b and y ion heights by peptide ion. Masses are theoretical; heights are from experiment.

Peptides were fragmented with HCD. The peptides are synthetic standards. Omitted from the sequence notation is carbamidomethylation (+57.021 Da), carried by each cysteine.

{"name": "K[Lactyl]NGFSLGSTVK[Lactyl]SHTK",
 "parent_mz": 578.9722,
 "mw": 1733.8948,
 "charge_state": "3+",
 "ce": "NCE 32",
 "Mz": [147.113, 248.160, 260.132, 303.648, 315.166, 336.687, 360.190, 372.188, 385.219, 386.222, 388.701, 436.745, 472.251, 480.261, 482.740, 508.772, 519.256, 565.314, 606.288, 608.830, 632.333, 672.367, 710.875, 719.372, 767.897, 771.436, 776.394, 794.902, 863.426, 872.484, 959.516, 964.473, 1016.537, 1063.542, 1129.621, 1216.653],
 "rel_int": [0.374, 0.251, 0.010, 0.019, 0.486, 0.042, 0.041, 0.093, 0.210, 0.289, 0.060, 0.114, 0.680, 0.162, 0.011, 0.110, 0.172, 0.081, 0.466, 0.208, 0.026, 1.000, 0.269, 0.148, 0.110, 0.494, 0.078, 0.024, 0.011, 0.324, 0.315, 0.015, 0.637, 0.007, 0.140, 0.132],
 "assignment": ["y1", "y2", "b4^2", "b5^2", "b2", "y5^2", "b6^2", "b3", "y3", "y6^2", "b7^2", "y7^2", "y4", "y8^2", "b9^2", "y9^2", "b4", "y10^2", "b5", "y11^2", "b11^2", "y5", "y13^2", "b6", "y14^2", "y6", "b7", "b14^2", "b8", "y7", "y8", "b9", "y9", "b10", "y10", "y11"]}

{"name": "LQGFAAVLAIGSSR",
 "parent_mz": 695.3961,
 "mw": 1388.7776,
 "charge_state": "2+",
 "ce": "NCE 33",
 "Mz": [175.119, 242.150, 299.171, 406.204, 519.289, 590.326, 703.410, 802.478, 873.515, 944.552, 1091.621, 1148.642],
 "rel_int": [0.235, 0.295, 0.205, 0.206, 0.093, 0.214, 0.387, 0.353, 0.403, 0.462, 0.151, 1.000],
 "assignment": ["y1", "b2", "b3", "y4", "y5", "y6", "y7", "y8", "y9", "y10", "y11", "y12"]}

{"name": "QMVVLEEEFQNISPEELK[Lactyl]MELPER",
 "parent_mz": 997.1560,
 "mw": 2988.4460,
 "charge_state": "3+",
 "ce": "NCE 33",
 "Mz": [175.119, 260.106, 304.162, 359.175, 401.214, 458.243, 487.752, 514.298, 571.327, 643.341, 700.370, 721.863, 765.379, 774.381, 829.412, 958.455, 974.498, 1087.582, 1105.523, 1216.624, 1233.582, 1345.667, 1347.625, 1442.720, 1460.709, 1529.752, 1547.741, 1642.836, 1756.879],
 "rel_int": [0.218, 0.171, 0.022, 0.223, 1.000, 0.145, 0.015, 0.498, 0.070, 0.280, 0.093, 0.159, 0.027, 0.477, 0.100, 0.225, 0.393, 0.227, 0.069, 0.230, 0.059, 0.121, 0.083, 0.999, 0.031, 0.751, 0.025, 0.054, 0.052],
 "assignment": ["y1", "b2", "y2", "b3", "y3", "b4", "y7^2", "y4", "b5", "y5", "b6", "y11^2", "y12^2", "y6", "b7", "b8", "y7", "y8", "b9", "y9", "b10", "y10", "b11", "y11", "b12", "y12", "b13", "y13", "y14"]}

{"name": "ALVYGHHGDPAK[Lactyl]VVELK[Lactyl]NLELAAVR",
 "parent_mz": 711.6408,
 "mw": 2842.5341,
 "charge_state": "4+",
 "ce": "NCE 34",
 "Mz": [175.119, 185.128, 274.187, 284.197, 345.224, 416.262, 440.223, 443.258, 475.728, 529.346, 559.773, 641.341, 658.388, 659.831, 709.365, 758.899, 771.472, 823.420, 879.962, 885.515, 950.448, 1085.631, 1118.538, 1198.715, 1318.654, 1327.758, 1417.722, 1426.826, 1645.833],
 "rel_int": [0.375, 0.178, 0.091, 0.107, 0.175, 0.532, 0.036, 0.030, 0.033, 0.681, 0.074, 0.060, 0.826, 1.000, 0.680, 0.350, 0.318, 0.447, 0.145, 0.624, 0.332, 0.166, 0.246, 0.048, 0.171, 0.050, 0.131, 0.033, 0.046],
 "assignment": ["y1", "b2", "y2", "b3", "y3", "y4", "b12^3", "y11^3", "b9^2", "y5", "b11^2", "b6", "y6", "b12^2", "b13^2", "b14^2", "y7", "b15^2", "b16^2", "y8", "b9", "y9", "b11", "y10", "b12", "y11", "b13", "y12", "b15"]}

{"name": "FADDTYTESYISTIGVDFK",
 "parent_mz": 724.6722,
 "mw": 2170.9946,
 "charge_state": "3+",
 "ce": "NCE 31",
 "Mz": [147.113, 219.113, 294.181, 334.140, 339.695, 409.208, 449.167, 508.277, 550.214, 565.298, 678.382, 713.278, 779.430, 814.325, 866.462, 943.368, 979.546, 1030.400, 1142.609, 1229.641],
 "rel_int": [0.217, 0.229, 0.625, 0.161, 0.049, 0.266, 0.172, 0.047, 0.181, 1.000, 0.381, 0.094, 0.380, 0.095, 0.841, 0.076, 0.130, 0.025, 0.092, 0.051],
 "assignment": ["y1", "b2", "y2", "b3", "y6^2", "y3", "b4", "y4", "b5", "y5", "y6", "b6", "y7", "b7", "y8", "b8", "y9", "b9", "y10", "y11"]}

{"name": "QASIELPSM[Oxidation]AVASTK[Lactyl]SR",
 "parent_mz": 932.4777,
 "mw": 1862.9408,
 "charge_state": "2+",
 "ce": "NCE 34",
 "Mz": [175.119, 200.103, 287.135, 529.262, 611.808, 650.347, 668.350, 721.384, 820.452, 891.489, 1125.557, 1222.610, 1335.694, 1464.736, 1577.820],
 "rel_int": [0.196, 0.219, 0.141, 0.134, 0.106, 0.122, 0.079, 0.220, 0.110, 0.213, 0.052, 1.000, 0.190, 0.181, 0.057],
 "assignment": ["y1", "b2", "b3", "b5", "y11^2", "y5", "y12^2", "y6", "y7", "y8", "y10", "y11", "y12", "y13", "y14"]}

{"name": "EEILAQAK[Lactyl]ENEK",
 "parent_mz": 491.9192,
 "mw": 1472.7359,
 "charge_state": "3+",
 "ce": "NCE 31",
 "Mz": [147.113, 195.603, 259.092, 276.155, 360.182, 372.177, 390.198, 395.701, 459.730, 485.261, 495.249, 519.241, 551.791, 556.298, 608.333, 684.356, 719.357, 755.393, 790.394, 918.453, 989.490, 1102.574],
 "rel_int": [0.438, 0.007, 0.438, 0.126, 0.270, 0.533, 0.468, 0.154, 0.124, 0.255, 0.164, 0.916, 0.040, 0.172, 0.029, 0.035, 0.584, 0.051, 1.000, 0.215, 0.285, 0.033],
 "assignment": ["y1", "y3^2", "b2", "y2", "y5^2", "b3", "y3", "y6^2", "y7^2", "b4", "y8^2", "y4", "y9^2", "b5", "y10^2", "b6", "y5", "b7", "y6", "y7", "y8", "y9"]}

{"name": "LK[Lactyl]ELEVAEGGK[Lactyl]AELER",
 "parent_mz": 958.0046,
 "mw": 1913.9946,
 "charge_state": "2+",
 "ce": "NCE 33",
 "Mz": [175.119, 304.162, 314.207, 417.246, 443.250, 546.288, 931.484, 1060.527, 1131.564, 1230.632, 1359.675, 1472.759, 1601.802],
 "rel_int": [0.333, 0.122, 0.693, 0.187, 0.862, 0.098, 0.573, 0.344, 1.000, 0.703, 0.350, 0.427, 0.407],
 "assignment": ["y1", "y2", "b2", "y3", "b3", "y4", "y8", "y9", "y10", "y11", "y12", "y13", "y14"]}

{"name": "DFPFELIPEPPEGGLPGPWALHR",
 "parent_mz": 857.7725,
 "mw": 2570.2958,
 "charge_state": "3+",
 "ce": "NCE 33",
 "Mz": [175.119, 263.103, 312.178, 360.155, 390.219, 425.262, 467.256, 496.299, 636.266, 693.867, 742.394, 749.350, 779.431, 836.453, 855.442, 911.984, 933.505, 1046.589, 1103.611, 1160.632, 1282.635, 1289.675, 1386.728, 1483.781, 1709.876],
 "rel_int": [0.211, 0.039, 0.037, 0.043, 0.038, 0.028, 0.098, 0.044, 0.047, 0.058, 1.000, 0.043, 0.037, 0.069, 0.039, 0.022, 0.556, 0.024, 0.033, 0.098, 0.018, 0.054, 0.122, 0.074, 0.045],
 "assignment": ["y1", "b2", "y2", "b3", "y6^2", "y3", "y8^2", "y4", "b5", "y13^2", "y14^2", "b6", "y6", "y7", "y16^2", "y17^2", "y8", "y9", "y10", "y11", "b11", "y12", "y13", "y14", "y16"]}